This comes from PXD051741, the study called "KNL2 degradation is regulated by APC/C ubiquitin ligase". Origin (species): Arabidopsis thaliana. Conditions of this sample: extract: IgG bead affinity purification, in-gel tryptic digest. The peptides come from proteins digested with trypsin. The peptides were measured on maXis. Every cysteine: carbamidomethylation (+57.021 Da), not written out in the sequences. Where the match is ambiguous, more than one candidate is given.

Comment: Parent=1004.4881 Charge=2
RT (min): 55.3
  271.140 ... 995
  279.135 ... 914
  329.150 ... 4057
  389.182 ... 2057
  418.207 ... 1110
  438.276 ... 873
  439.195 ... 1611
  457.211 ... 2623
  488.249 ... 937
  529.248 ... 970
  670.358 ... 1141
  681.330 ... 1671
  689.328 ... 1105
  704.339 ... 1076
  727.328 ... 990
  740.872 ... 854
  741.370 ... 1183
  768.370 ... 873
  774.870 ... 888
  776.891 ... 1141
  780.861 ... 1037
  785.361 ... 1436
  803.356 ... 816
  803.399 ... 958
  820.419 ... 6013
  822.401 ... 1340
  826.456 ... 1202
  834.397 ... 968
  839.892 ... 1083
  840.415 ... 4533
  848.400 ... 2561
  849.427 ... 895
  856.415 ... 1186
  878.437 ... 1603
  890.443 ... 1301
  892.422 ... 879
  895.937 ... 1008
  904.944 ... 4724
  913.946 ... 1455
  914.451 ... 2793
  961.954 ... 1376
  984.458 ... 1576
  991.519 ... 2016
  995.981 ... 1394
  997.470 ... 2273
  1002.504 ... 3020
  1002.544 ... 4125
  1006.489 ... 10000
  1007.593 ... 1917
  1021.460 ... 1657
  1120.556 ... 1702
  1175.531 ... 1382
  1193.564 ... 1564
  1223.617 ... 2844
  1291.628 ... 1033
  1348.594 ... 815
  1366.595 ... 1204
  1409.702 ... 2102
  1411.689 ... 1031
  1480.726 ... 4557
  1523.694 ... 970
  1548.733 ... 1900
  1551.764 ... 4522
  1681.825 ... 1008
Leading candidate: AIISTGVGQHQMWAAQFY
Match confidence: 0.75
Peak identities: b17-H2O++ at 904.944 | b14 at 1480.726 | b16++ at 840.415 | b15 at 1551.764 | y2 at 329.150 | b12 at 1223.617 | b17++ M+1 at 914.451 | y3 at 457.211 | b13 at 1409.702 | y3-H2O at 439.195 | b17++ at 913.946 | y6 at 785.361 | prec-NH3++ at 995.981 | y11 at 1366.595 | b14++ M+1 at 741.370 | int(AAQF) at 418.207 | int(AAQ) at 271.140 | b14++ at 740.872 | y14-H2O++ at 803.356